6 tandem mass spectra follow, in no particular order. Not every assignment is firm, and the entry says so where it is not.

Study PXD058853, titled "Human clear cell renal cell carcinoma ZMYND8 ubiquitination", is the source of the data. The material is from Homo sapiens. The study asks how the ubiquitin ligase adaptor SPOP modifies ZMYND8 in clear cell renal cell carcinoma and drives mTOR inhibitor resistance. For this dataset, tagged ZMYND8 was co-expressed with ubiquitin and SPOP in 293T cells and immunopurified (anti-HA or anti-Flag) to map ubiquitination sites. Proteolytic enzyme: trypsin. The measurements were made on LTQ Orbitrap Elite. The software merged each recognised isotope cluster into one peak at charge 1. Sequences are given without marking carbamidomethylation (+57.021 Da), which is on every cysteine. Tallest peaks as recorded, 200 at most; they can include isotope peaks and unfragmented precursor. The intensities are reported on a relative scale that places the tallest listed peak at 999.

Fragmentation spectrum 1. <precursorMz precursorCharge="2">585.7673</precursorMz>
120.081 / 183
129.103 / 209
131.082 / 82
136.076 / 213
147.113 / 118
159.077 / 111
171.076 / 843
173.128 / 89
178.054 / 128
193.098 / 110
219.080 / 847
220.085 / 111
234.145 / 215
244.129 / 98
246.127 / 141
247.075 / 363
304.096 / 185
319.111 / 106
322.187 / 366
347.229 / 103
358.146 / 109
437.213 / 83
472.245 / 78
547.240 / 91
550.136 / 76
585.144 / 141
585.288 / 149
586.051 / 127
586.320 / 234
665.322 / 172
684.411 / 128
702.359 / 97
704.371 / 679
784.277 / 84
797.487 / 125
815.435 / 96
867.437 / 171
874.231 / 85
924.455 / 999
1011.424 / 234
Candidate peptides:
* DMGYGNWISK, probability 99%
Theoretical neutral mass: 1169.5175 Da
Matched intensity: 49%
Source protein: Double-stranded RNA-specific adenosine deaminase (ADAR, P55265)
Position in protein: 1205-1214
Fragment matches:
147.113: y1
234.145: y2
347.229: y3
704.371: y6
867.437: y7
924.455: y8
247.075: b2
304.096: b3
129.103: y1-H2O
219.080: a2
136.076: Imm-Y
220.085: a2 iso1

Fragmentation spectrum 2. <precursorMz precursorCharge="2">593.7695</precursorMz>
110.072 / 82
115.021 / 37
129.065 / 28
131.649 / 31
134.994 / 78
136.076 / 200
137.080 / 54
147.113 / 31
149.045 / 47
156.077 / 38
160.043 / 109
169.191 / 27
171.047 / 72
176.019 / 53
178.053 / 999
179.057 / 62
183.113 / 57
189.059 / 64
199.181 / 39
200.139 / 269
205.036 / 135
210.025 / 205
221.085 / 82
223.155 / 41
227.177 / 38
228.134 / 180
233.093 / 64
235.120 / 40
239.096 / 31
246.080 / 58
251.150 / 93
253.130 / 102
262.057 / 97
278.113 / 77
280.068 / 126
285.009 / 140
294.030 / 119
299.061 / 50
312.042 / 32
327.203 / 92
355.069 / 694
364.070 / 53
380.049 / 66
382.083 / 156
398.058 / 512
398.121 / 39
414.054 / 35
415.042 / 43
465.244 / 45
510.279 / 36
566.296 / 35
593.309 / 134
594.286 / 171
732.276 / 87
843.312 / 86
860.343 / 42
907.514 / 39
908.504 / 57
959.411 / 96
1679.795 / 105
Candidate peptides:
* NLVQCGDFPH, probability 80%
Fragment matches:
156.077: y1
253.130: y2
732.276: y6
860.343: y7
959.411: y8
228.134: b2
327.203: b3
235.120: y2-H2O
843.312: y7-NH3
200.139: a2
110.072: Imm-H

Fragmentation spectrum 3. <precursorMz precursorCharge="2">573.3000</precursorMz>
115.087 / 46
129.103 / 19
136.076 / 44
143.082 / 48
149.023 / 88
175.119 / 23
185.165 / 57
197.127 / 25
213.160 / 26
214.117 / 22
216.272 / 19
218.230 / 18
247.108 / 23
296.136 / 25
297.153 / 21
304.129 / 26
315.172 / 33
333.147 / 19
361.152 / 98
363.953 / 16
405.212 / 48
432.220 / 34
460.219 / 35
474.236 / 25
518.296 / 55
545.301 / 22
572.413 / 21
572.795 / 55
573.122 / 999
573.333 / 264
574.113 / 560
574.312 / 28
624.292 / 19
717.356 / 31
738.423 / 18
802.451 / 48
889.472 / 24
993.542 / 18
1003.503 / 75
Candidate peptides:
* AAGGSGNLLTER, probability 99%
Theoretical neutral mass: 1144.5836 Da
Matched intensity: 9%
Source protein: Plakophilin-2 (PKP2, Q99959)
Position in protein: 325-336
Fragment matches:
175.119: y1
405.212: y3
518.296: y4
802.451: y7
889.472: y8
143.082: b2
115.087: a2

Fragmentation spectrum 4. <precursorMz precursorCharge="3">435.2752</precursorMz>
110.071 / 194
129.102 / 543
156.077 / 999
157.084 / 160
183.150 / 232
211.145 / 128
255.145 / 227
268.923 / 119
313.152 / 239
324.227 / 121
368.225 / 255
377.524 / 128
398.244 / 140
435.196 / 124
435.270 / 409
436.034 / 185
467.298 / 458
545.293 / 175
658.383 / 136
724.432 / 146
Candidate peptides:
* LKPTNLGIVLVH, probability 90%
Theoretical neutral mass: 1302.8024 Da
Matched intensity: 49%
Source protein: DNA topoisomerase 3-beta-1 (TOP3B, O95985)
Position in protein: 535-546
Fragment matches:
156.077: y1
255.145: y2
368.225: y3
467.298: y4
724.432: b7
313.152: int(PTN)
110.071: Imm-H

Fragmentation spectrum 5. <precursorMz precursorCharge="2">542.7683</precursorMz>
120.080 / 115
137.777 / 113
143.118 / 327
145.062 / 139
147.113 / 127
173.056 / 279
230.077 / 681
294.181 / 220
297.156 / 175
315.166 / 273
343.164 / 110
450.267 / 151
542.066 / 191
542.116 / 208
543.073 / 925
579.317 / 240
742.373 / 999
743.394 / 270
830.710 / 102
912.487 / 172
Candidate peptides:
* N(deam)GGIYEGVFK, probability 95%
Theoretical neutral mass: 1083.5237 Da
Matched intensity: 60%
Source protein: Ataxin-2 (ATXN2, Q99700)
Position in protein: 286-295
Fragment matches:
147.113: y1
294.181: y2
450.267: y4
579.317: y5
742.373: y6
912.487: y8
173.056: b2
230.077: b3
343.164: b4
145.062: a2
315.166: a4
120.080: Imm-F

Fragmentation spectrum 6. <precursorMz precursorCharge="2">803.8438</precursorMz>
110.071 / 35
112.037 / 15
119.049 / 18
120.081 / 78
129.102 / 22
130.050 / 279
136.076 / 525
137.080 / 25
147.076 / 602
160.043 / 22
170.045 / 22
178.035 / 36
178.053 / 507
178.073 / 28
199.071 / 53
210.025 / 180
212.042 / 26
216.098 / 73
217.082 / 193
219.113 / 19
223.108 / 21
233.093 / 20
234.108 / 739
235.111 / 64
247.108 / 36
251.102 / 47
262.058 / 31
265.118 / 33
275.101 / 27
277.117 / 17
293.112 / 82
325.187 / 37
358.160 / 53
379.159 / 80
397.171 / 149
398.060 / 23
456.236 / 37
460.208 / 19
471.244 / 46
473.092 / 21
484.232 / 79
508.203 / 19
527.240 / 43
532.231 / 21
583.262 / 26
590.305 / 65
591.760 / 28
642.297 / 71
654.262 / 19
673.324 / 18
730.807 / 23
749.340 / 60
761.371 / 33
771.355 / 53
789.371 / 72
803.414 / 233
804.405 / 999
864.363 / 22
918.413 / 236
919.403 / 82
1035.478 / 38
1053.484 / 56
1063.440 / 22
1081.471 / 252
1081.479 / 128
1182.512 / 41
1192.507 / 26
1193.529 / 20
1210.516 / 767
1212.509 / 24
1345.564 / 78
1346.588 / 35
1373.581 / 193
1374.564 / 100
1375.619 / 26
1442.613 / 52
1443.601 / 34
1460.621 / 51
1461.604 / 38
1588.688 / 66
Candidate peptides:
* FAQHGTFEYEYSQ, probability 99%
Theoretical neutral mass: 1605.6736 Da
Matched intensity: 60%
Source protein: Splicing factor, proline- and glutamine-rich (SFPQ, P23246)
Position in protein: 480-492
Fragment matches:
147.076: y1
234.108: y2
397.171: y3
219.113: b2
484.232: b4
642.297: b6
789.371: b7
918.413: b8
1081.471: b9
1210.516: b10
1373.581: b11
1460.621: b12
730.807: b12^2
130.050: y1-NH3
216.098: y2-H2O
217.082: y2-NH3
379.159: y3-H2O
508.203: y4-H2O
771.355: b7-H2O
532.231: b9-H2O^2
1192.507: b10-H2O
1442.613: b12-H2O
456.236: a4
761.371: a7
1053.484: a9
223.108: int(YS-CO)
233.093: int(YS-H2O)
251.102: int(YS)
265.118: int(EY-CO)
275.101: int(EY-H2O)
277.117: int(FE)
293.112: int(EY)
110.071: Imm-H
120.081: Imm-F
136.076: Imm-Y
137.080: Imm-Y iso1
235.111: y2 iso1